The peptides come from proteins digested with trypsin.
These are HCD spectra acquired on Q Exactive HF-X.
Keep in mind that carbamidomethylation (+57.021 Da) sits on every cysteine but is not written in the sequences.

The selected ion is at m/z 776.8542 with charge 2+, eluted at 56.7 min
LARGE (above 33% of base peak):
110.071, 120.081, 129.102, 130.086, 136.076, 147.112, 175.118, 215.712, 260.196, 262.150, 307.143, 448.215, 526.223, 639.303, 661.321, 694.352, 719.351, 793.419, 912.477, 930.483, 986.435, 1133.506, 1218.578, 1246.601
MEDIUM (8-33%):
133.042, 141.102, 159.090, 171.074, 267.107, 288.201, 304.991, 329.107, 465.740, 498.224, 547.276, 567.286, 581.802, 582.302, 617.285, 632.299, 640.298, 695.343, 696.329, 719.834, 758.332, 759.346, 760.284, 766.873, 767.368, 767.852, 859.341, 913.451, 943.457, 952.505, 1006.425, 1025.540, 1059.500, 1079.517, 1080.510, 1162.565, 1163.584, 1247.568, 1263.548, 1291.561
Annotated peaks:
110.071  imm(H)
120.081  imm(F)
175.118  y1
262.150  y2
329.107  b4-18
448.215  y4
465.740  y8^2
547.276  y5
632.299  y11^2
694.352  y6
719.351  y13^2
760.284  b7
767.852  precursor-18^2
793.419  y7
912.477  y8-18
913.451  y8-17
930.483  y8
1006.425  b9
1246.601  y11-17
1291.561  b12
Best hit: DSSGFEHVFVGESR
Chance of being right: 99%
Modifications: none
Chemical formula: C67H97N19O24
Precursor mass error: -1.0 ppm
Matched intensity: 38%
Backbone bonds with an ion: 9 of 13
Residues the ladder does not order: G4-E6, G11-E12